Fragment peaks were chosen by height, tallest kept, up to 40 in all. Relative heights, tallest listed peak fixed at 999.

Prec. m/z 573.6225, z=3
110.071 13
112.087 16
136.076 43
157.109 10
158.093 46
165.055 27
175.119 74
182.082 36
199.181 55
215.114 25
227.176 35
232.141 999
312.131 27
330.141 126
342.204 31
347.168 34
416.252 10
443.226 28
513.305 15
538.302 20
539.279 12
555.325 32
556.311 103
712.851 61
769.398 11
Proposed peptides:
#1 KRPSFVGVDHADDLY (tentative, 60%)
Precursor neutral mass: 1717.846 Da
Peak annotations: 182.082 is y(1), 712.851 is b(13)^2+, 769.398 is b(14)^2+, 110.071 is H immonium, 112.087 is R-NH3 immonium, 136.076 is Y immonium

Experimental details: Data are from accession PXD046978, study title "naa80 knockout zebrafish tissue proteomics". Taxonomy: Danio rerio. Sample details: material: gut; genotype: wild type. Protease: trypsin. Run on Orbitrap Exploris 480, fragmented with HCD.